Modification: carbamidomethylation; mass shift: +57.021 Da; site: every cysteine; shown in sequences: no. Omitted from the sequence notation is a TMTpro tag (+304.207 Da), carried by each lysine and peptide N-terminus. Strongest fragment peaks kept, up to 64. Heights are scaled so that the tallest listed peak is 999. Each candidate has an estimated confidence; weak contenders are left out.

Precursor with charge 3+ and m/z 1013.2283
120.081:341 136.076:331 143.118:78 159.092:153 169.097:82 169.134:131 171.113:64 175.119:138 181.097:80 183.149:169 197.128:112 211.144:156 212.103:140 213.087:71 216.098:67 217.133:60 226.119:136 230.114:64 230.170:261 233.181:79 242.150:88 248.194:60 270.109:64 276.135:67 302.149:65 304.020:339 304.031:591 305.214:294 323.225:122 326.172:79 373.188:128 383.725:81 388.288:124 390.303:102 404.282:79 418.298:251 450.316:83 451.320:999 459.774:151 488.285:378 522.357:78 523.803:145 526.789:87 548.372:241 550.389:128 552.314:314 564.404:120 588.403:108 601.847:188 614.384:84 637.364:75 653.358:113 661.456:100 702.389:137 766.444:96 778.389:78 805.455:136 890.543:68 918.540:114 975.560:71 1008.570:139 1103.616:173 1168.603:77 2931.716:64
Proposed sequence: GLLCGLGAGVAEAVVVVCPMETVK, 90%
Calculated mass: 3036.6671 Da; Precursor mass error: -1.3 ppm; Explained intensity: 24%; Cleavages seen: 9 of 23; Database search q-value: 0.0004; Organism: Rattus norvegicus
Fragment assignments: tag ion = 305.21, y1 = 451.32, y2 = 550.39, b3 = 588.40, b5 = 805.46, a6 = 890.54, b6 = 918.54, b7 = 975.56, y6 = 1008.57, b9 = 1103.62, y7 = 1168.60

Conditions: The sample is from Rattus norvegicus. Experimental condition: strain: Wistar (RjHan:WI), male; material: liver; fraction: 1. Proteolysis was carried out with trypsin. For these measurements the instrument was Q Exactive HF and fragmentation was done by HCD.